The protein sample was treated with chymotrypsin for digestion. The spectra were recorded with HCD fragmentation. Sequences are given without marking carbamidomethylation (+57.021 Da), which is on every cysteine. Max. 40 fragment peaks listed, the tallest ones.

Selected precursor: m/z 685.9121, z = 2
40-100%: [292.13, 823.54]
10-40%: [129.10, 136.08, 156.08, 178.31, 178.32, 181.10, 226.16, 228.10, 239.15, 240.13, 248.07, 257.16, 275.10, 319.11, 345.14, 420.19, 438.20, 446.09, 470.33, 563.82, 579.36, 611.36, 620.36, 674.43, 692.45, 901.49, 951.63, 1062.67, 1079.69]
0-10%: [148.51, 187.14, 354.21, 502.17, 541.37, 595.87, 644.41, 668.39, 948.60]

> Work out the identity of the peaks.
470.33 = y4+ | 541.37 = y5+ +A | 823.54 = y8+ +PGK | 951.63 = y9+ +K | 1079.69 = y10+ +Q | 292.13 = b2+ +YQ | 420.19 = b3+ +Q | 901.49 = b8+ | 563.82 = b10++ +PK | 620.36 = b11++ +L | 1062.67 = y10-NH3+ | 595.87 = y11-NH3++ | 275.10 = b2-NH3+ | 611.36 = b11-H2O++ | 226.16 = int. KP | 257.16 = int. QK | 354.21 = int. QKP | 579.36 = int. PGKAPK | 136.08 = Imm-Y

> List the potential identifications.
YQQKPGKAPKLL - secure

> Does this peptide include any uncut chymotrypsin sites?
The missed-cleavage count is 2, with no cut after Y1 and L11.

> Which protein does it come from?
Immunoglobulin kappa light chain (P0DOX7), residues 36 to 47; the same sequence is also encoded elsewhere (other genes: 9).